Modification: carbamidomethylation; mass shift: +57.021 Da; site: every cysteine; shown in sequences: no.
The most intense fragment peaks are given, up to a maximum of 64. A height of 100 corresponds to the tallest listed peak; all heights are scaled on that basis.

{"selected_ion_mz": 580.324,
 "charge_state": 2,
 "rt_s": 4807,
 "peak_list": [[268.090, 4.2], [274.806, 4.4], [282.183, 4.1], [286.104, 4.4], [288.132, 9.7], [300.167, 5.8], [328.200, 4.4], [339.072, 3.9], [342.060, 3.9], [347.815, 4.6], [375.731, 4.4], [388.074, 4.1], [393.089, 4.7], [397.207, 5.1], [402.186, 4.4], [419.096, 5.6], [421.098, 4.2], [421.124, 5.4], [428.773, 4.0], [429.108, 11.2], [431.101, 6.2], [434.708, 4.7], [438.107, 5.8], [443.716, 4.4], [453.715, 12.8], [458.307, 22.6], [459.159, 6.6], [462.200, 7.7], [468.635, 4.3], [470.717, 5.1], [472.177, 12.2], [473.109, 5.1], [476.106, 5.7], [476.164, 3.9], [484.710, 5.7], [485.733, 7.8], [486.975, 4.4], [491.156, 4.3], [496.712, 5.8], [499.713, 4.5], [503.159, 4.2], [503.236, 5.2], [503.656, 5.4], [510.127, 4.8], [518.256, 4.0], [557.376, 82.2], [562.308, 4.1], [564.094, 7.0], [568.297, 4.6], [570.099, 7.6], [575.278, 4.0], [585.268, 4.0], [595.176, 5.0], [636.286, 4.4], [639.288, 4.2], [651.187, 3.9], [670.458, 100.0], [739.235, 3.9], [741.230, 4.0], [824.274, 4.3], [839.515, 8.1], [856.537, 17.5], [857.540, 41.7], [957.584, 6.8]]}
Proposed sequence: DSTWIVLGLR, 99%
Modifications: none | Molecular formula: C53H86N14O15 | Share of listed intensity explained: 48% | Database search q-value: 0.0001 | Taxon: Bos taurus | Neutral mass: 1158.633 Da
Peak assignments: 286.10 is b3-H2O; 288.13 is int(TW); 300.17 is int(WI); 328.20 is y3-NH3; 428.77 is y7^2; 458.31 is y4; 472.18 is b4-H2O; 557.38 is y5; 585.27 is b5-H2O; 670.46 is y6; 839.52 is y7-NH3; 856.54 is y7; 957.58 is y8

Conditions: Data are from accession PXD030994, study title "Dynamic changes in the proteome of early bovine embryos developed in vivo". organism=Bos taurus. The sample: strain: Holstein (donor dams); material: pooled embryos; setting: developed in vivo; time: 8-12 cell stage. Peptides were generated by digestion with trypsin. Measurements were performed with timsTOF Pro as the instrument.